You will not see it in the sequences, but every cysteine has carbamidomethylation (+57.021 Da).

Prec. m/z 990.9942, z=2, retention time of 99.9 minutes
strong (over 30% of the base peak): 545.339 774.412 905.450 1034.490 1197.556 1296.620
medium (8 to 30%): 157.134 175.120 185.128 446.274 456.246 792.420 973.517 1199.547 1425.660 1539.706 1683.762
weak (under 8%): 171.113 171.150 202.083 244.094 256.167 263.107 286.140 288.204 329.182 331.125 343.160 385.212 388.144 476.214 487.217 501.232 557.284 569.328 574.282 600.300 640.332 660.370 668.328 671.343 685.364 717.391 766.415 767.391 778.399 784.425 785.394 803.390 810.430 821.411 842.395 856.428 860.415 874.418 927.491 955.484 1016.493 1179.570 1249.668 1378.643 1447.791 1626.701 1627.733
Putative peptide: AIIGSNEVYEMGGDVGTIR
Confidence: confident, 99%
Close rivals: none
Modified residues: none; Elemental formula: C84H137N23O30S; Calculated mass: 1979.9622 Da; Explained intensity: 73%; Bond coverage: 16 of 18; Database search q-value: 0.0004; Measured neutral mass: 1979.974 Da; Peptide ends: one end was not made by the enzyme
Assigned peaks: a_2 at 157.134 | internal-IG at 171.113 | y_1 at 175.120 | b_2 at 185.128 | internal-SN at 202.083 | internal-NE at 244.094 | y_2 at 288.204 | internal-SNE at 331.125 | internal-NEV at 343.160 | internal-GSNE at 388.144 | y_4 at 446.274 | y_5 at 545.339 | y_6 at 660.370 | b_7-NH3 at 668.328 | b_7 at 685.364 | y_7 at 717.391 | b_8-H2O at 766.415 | b_8-NH3 at 767.391 | y_8 at 774.412 | b_8 at 784.425 | y_16²⁺ at 842.395 | y_9 at 905.450 | y_18²⁺ at 955.484 | y_10-H2O at 1016.493 | y_10 at 1034.490 | y_11-H2O at 1179.570 | y_11 at 1197.556 | y_12 at 1296.620 | y_13 at 1425.660 | y_14 at 1539.706 | y_16 at 1683.762

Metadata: Digestion protease: trypsin. Fragmentation = HCD.